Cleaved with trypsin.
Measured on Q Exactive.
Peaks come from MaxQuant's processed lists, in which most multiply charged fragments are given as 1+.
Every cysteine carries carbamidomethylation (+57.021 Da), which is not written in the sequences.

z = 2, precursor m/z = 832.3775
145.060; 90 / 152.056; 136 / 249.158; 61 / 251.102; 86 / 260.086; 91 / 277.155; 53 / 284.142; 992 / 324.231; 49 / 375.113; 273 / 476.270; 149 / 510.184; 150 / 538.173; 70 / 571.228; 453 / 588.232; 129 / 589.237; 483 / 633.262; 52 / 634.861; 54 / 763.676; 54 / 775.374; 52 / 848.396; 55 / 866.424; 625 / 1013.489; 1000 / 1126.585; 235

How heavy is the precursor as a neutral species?
The neutral mass is 1662.740 Da, from (m/z − 1.00728) × 2.

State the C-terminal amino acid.
Lysine, K.

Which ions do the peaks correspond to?
476.270 y4, 866.424 y8, 1013.489 y9, 145.060 b2, 260.086 b3, 375.113 b4, 538.173 b5, 510.184 a5, 249.158 internal YL-CO, 277.155 internal YL

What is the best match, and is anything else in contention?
{"SGDDYLFGGFESLEK": 0.99}

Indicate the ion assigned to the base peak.
The annotation at m/z 1013.489 is y9, which stands for the last 9 residues (FGGFESLEK), charge 1+.

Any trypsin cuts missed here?
None present.

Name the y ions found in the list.
y4, y8 and y9.

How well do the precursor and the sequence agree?
Theoretical m/z = 832.3779, thus error = -0.5 ppm.